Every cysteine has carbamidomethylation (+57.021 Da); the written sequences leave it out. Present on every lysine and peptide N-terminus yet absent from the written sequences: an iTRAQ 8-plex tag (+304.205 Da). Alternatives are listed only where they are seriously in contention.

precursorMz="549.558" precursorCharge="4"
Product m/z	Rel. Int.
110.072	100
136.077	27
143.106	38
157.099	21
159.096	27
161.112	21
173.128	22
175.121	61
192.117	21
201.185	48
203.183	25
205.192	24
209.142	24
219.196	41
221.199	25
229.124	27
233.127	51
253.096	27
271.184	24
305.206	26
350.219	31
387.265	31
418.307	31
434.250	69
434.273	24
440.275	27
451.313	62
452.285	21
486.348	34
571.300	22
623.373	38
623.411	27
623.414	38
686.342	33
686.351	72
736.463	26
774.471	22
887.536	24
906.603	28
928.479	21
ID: EHDIETPYGLLHVVIR
Confidence: secure, 99%
Alternative assignments: nothing close
Mods: only the fixed ones | Molecular formula: C93[13C]7H159N26[15N]O28 | Calculated mass: 2194.2053 Da | Bonds covered: 8 of 15 | From protein: NDRG family member 4 (NDRG4, A0ABI7VYF9) | Location: 102-117 | Measured neutral mass: 2194.203 Da | Order not shown by the fragments: H2-D3, I4-E5, T6-Y8, G9-L11, V14-I15
Labelled peaks: 110.072: imm. H, 136.077: imm. Y, 175.121: y1, 271.184: y2-NH3, 387.265: y3, 434.250: b1, 486.348: y4, 623.411: y5, 686.342: b3, 906.603: y8, 928.479: b5

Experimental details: The sample is from Felis catus. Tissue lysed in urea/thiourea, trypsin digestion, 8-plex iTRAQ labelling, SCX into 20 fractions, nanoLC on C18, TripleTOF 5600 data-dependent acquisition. Recorded for this sample: time: 7 days post-infection. Protein digestion was performed with trypsin. Instrument | TripleTOF 5600.